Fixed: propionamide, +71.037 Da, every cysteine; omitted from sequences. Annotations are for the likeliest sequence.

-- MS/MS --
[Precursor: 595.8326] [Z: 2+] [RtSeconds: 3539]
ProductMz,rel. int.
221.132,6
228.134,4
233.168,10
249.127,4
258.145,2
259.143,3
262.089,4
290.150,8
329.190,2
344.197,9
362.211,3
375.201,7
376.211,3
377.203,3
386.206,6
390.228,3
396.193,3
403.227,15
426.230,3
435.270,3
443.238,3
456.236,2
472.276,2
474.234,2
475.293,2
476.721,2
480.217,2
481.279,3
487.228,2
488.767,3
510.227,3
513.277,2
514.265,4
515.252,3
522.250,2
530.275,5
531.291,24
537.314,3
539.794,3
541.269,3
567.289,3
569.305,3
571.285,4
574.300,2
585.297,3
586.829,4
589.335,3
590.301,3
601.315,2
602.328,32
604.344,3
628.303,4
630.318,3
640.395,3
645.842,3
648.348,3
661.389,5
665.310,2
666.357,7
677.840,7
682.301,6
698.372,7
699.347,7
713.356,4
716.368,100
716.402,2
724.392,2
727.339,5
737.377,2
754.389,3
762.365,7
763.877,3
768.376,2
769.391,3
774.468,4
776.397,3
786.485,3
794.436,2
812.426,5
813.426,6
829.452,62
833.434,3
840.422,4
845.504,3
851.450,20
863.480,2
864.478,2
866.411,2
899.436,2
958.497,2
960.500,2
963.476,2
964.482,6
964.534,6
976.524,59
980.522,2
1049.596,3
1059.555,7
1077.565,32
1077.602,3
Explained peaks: 290.150 y2 +DR, 403.227 y3 +I, 531.291 y4 +Q, 602.328 y5 +A, 716.368 y6 +N, 829.452 y7 +L, 976.524 y8 +F, 488.767 y8^2, 1077.565 y9 +T, 362.211 b3 +ITF, 475.293 b4 +L, 589.335 b5 +N, 386.206 y3-NH3, 513.277 y4-H2O, 514.265 y4-NH3, 585.297 y5-NH3, 699.347 y6-NH3, 812.426 y7-NH3, 958.497 y8-H2O, 1059.555 y9-H2O, 530.275 y9-H2O^2, 344.197 b3-H2O, 586.829 parent-H2O^2, 228.134 internal LN, 375.201 internal FLN
Best match: ITFLNAQIDR
Reliability: firm, 99%
Calculated monoisotopic mass: 1189.6455 Da; Mass error: +4.3 ppm; Intensity explained: 60%; Cleavages seen: 8 of 9; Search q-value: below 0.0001; From protein: Regulator of G-protein signaling 6 (RGS6, P49758); Protein's organism: Homo sapiens; Measured neutral mass: 1189.651 Da

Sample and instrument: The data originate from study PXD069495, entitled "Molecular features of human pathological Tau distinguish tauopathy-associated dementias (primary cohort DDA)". Organism: Homo sapiens. Sample details: material: cerebral cortex; clinical group: Alzheimer disease; extract: sarkosyl-insoluble fraction. Proteins were proteolysed with trypsin. Recorded on timsTOF Pro.